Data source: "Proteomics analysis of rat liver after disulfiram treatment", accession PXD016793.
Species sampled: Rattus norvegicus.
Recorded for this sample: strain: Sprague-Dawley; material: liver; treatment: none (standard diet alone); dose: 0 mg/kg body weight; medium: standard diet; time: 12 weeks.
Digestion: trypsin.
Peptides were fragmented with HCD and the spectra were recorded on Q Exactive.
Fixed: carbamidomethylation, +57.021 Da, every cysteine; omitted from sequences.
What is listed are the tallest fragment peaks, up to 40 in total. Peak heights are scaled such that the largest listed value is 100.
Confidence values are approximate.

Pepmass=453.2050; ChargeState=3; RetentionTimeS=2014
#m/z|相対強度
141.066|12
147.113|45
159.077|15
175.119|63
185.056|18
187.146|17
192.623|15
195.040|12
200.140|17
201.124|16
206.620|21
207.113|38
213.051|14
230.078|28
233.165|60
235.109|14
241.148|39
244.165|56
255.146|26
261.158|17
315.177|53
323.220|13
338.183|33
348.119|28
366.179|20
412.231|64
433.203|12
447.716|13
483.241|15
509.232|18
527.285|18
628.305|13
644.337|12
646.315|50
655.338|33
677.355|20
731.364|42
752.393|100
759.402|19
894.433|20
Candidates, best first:
1. DNYAYSDRPEK (prob. 99%)
Mods: none
Calculated monoisotopic mass: 1356.5946 Da
Precursor error: -1.1 ppm
Bond coverage: 6 of 10
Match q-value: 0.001
Ions assigned: y1 +K 147.113, y5 644.337, y6 +S 731.364, y7 +Y 894.433, y7^2 447.716, y8^2 +A 483.241, b2 +DN 230.078, b2-NH3 213.051